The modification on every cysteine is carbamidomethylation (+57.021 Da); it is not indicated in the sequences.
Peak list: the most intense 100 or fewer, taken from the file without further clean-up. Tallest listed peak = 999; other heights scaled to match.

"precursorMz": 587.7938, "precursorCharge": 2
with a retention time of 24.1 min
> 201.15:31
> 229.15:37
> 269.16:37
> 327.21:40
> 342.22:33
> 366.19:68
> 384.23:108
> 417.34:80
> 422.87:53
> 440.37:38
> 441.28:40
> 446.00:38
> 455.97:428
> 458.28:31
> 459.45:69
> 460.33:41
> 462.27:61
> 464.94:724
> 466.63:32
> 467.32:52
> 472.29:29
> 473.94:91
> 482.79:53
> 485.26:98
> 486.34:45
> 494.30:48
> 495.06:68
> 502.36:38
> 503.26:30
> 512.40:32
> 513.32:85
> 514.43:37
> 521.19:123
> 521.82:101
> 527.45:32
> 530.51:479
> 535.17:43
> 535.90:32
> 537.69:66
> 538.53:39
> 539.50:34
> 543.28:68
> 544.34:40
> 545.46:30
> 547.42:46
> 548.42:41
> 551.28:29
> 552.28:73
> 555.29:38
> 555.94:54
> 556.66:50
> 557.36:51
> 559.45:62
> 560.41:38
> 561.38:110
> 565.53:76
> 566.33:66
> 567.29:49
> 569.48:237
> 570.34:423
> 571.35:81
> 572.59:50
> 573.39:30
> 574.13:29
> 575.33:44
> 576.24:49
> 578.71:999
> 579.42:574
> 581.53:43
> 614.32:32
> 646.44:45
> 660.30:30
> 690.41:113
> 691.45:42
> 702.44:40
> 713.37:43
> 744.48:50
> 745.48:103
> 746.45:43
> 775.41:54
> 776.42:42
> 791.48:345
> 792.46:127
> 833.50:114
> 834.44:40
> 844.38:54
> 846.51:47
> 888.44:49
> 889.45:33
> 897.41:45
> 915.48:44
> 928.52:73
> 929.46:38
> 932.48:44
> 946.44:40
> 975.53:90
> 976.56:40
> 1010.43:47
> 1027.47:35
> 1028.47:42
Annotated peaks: y4+ 462.27, y5+ +V 561.38, y6+ +E 690.41, y7+ +T 791.48, y8+ +H 928.52, y8++ 464.94, y9++ +M 530.51, b3+ +DMH 384.23, b4+ +T 485.26, b5+ +E 614.32, b6+ +V 713.37, b8+ +TT 915.48, b9+ +L 1028.47, y8-H2O++ 455.97, b2-H2O+ 229.15, b3-H2O+ 366.19, b8-H2O+ 897.41, p-H2O++ 578.71, y6+ M+1 691.45, y7+ M+1 792.46, y8+ M+1 929.46
Sequence: DMHTEVTTLK, 0.99
PTMs: none
Formula: C49H83N13O18S
Calculated monoisotopic mass: 1173.5700 Da
Mass error: +2.6 ppm
Precursor neutral mass: 1173.573 Da
Cleavage: one end was not made by the enzyme
Order taken from the database: none

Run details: Sample conditions: run type: standard; material: synthetic tryptic peptide pool. Tandem mass spectra were obtained on Orbitrap Fusion ETD by means of CID fragmentation. Fragment m/z values are accurate only to about 0.5. Source: synthetic peptides.